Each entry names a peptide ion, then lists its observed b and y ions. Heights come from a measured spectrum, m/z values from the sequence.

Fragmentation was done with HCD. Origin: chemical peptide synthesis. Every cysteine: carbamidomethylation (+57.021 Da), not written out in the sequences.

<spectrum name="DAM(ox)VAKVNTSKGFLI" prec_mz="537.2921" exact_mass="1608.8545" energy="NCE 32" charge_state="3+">
<mz_values>132.102 187.071 245.186 334.107 433.175 504.212 553.832 577.371 589.351 609.811 638.885 664.403 683.345 712.403 731.376 765.451 879.493 978.562 1106.657 1177.694</mz_values>
<intensity_values>100 51 34 79 12 10 25 7 49 5 45 15 8 34 13 13 19 14 2 3</intensity_values>
<assignment>"y1" "b2" "y2" "b3" "b4" "b5" "y10 2+" "y5" "y11 2+" "b12 2+" "y12 2+" "y6" "b13 2+" "y13 2+" "b7" "y7" "y8" "y9" "y10" "y11"</assignment>
</spectrum>

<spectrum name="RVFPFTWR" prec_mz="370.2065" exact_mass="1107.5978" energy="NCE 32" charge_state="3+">
<mz_values>175.119 256.177 361.198 403.245 462.246 609.314 647.366 706.367</mz_values>
<intensity_values>36 27 14 100 42 14 3 2</intensity_values>
<assignment>"y1" "b2" "y2" "b3" "y3" "y4" "b5" "y5"</assignment>
</spectrum>

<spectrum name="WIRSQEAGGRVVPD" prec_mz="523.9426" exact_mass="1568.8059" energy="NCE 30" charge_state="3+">
<mz_values>231.098 300.171 330.166 336.185 400.706 436.225 543.304 571.297 620.831 635.829 642.357 670.365 671.362 692.371 699.378 770.416 800.405 899.458</mz_values>
<intensity_values>75 1 2 3 9 2 2 8 22 26 5 100 27 42 38 20 11 4</intensity_values>
<assignment>"y2" "b2" "y3" "b5 2+" "b6 2+" "b7 2+" "b4" "b10 2+" "b11 2+" "y12 2+" "y6" "b12 2+" "b5" "y13 2+" "y7" "y8" "b6" "y9"</assignment>
</spectrum>

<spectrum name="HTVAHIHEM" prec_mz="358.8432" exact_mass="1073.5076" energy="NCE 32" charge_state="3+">
<mz_values>150.058 239.114 273.643 333.655 338.182 398.714 409.219 416.160 546.278 659.362</mz_values>
<intensity_values>86 100 32 9 36 17 87 47 79 59</intensity_values>
<assignment>"y1" "b2" "b5 2+" "y5 2+" "b3" "b7 2+" "b4" "y3" "b5" "b6"</assignment>
</spectrum>

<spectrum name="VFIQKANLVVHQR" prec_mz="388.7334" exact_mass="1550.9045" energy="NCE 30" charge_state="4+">
<mz_values>175.119 220.622 247.144 270.156 303.178 433.254 435.930 440.236 532.820 539.305 596.849 638.373 751.457 865.500 936.537</mz_values>
<intensity_values>59 17 14 14 45 3 7 62 31 100 3 41 10 14 21</intensity_values>
<assignment>"y1" "y3 2+" "b2" "y4 2+" "y2" "y7 2+" "y11 3+" "y3" "y9 2+" "y4" "y10 2+" "y5" "y6" "y7" "y8"</assignment>
</spectrum>

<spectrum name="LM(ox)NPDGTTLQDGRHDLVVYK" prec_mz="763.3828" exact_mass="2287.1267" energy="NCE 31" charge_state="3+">
<mz_values>147.113 261.127 310.176 375.170 409.245 508.313 543.806 621.397 721.891 772.415 822.939 851.450 908.963 940.452 957.489 1014.511 1086.605 1201.632</mz_values>
<intensity_values>17 77 44 29 26 7 7 15 6 12 5 44 21 2 100 70 11 4</intensity_values>
<assignment>"y1" "b2" "y2" "b3" "y3" "y4" "y9 2+" "y5" "y12 2+" "y13 2+" "y14 2+" "y15 2+" "y16 2+" "b17 2+" "y17 2+" "y18 2+" "y9" "y10"</assignment>
</spectrum>